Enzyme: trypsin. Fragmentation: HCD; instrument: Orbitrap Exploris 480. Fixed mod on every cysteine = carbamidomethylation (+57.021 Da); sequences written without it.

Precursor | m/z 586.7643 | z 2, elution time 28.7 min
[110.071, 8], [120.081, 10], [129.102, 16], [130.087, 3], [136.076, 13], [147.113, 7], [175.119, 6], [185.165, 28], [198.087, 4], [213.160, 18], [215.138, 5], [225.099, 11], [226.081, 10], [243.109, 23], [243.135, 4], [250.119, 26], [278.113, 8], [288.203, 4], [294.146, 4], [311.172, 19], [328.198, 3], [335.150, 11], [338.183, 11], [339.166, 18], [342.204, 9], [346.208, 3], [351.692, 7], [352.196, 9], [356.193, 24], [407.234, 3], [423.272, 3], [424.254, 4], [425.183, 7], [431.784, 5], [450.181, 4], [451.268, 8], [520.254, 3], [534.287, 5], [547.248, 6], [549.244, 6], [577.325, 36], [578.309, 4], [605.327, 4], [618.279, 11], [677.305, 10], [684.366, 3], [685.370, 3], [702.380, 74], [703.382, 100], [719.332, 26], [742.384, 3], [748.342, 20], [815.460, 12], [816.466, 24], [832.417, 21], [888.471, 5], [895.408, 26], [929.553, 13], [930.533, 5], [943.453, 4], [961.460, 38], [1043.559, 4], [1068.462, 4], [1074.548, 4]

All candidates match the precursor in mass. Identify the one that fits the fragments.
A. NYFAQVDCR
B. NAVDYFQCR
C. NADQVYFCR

The answer is NYFAQVDCR, option A.

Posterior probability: 0.99
Ion assignments: 120.081 [imm F], 136.076 [imm Y], 175.119 [y1], 250.119 [a2], 278.113 [b2], 335.150 [y2], 425.183 [b3], 450.181 [y3], 549.244 [y4], 677.305 [y5], 748.342 [y6], 895.408 [y7]